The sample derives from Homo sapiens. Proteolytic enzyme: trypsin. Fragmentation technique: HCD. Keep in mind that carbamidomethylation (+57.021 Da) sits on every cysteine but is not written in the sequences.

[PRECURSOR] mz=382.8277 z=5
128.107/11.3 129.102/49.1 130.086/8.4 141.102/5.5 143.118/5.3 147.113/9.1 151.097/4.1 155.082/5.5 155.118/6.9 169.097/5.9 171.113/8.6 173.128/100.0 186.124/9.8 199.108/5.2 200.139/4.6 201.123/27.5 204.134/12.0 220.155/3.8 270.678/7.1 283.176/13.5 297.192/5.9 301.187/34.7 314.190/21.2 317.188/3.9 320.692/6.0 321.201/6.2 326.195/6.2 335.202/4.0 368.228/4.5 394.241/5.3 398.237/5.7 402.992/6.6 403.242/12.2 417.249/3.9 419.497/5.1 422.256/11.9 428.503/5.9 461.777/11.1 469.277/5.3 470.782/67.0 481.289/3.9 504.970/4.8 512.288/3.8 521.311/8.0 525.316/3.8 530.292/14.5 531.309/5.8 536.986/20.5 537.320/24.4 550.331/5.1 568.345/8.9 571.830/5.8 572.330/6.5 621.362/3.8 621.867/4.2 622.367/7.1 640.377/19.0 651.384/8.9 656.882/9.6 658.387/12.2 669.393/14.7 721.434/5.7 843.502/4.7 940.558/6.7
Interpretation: TVTPAKAVTTPGKKGATPGK
Match probability: 0.99
Other candidates: none in contention
Theoretical neutral mass: 1909.0997 Da | Explained intensity: 84% | Bond coverage: 13 of 19 | Species: Homo sapiens | Residues whose order the peaks leave open: T1-V2, P4-K6, G12-K13, G15-T17
Peak identities: [(129.10, "y1-H2O"), (130.09, "y1-NH3"), (141.10, "int PA-CO"), (143.12, "int AV-CO"), (147.11, "y1"), (151.10, "y3^2"), (155.08, "int PG"), (169.10, "int PA"), (171.11, "int AV"), (173.13, "a2"), (186.12, "y2-H2O"), (199.11, "int TP"), (200.14, "int AK"), (201.12, "b2"), (204.13, "y2"), (283.18, "y3-H2O"), (297.19, "int PAK"), (301.19, "y3"), (314.19, "y10^3"), (320.69, "y7-H2O^2"), (326.20, "b7-H2O^2"), (335.20, "b7^2"), (368.23, "int PAKA"), (398.24, "int TPAK"), (422.26, "y9^2"), (461.78, "y10-H2O^2"), (470.78, "y10^2"), (512.29, "y6-H2O"), (521.31, "y11^2"), (530.29, "y6"), (536.99, "y17^3"), (537.32, "y17^3 M+1"), (568.35, "int PAKAVT"), (571.83, "y12^2"), (572.33, "y12^2 M+1"), (621.36, "y13^2"), (621.87, "y13^2 M+1"), (640.38, "y7-H2O"), (651.38, "b7-H2O"), (656.88, "y14^2"), (658.39, "y7"), (669.39, "b7"), (843.50, "y9"), (940.56, "y10")]